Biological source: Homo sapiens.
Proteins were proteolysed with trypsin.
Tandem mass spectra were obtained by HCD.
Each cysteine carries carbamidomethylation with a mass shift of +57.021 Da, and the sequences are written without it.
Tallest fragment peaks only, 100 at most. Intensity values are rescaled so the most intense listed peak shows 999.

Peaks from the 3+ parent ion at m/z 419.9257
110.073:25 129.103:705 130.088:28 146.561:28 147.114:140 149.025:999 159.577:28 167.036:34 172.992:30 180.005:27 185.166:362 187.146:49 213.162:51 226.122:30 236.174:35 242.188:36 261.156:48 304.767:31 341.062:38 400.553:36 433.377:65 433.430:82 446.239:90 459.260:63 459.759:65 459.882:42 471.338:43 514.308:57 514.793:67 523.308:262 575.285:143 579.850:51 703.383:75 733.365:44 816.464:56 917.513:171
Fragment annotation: 147.114 y1; 261.156 y2; 446.239 y4; 575.285 y5; 703.383 y6; 816.464 y7; 917.513 y8; 459.260 y8 2+; 523.308 y9 2+; 579.850 y10 2+; 213.162 b2; 129.103 y1-H2O; 130.088 y1-NH3; 514.308 y9-H2O 2+; 514.793 y9-NH3 2+; 185.166 a2; 242.188 int LK; 459.759 y8 2+ isotope
Assignment: VLKTLKENANK [confident]
Modified residues: none; Chemical formula: C55H100N16O17; Precursor error: +8.0 ppm; Stretches of unproven order: N8-A9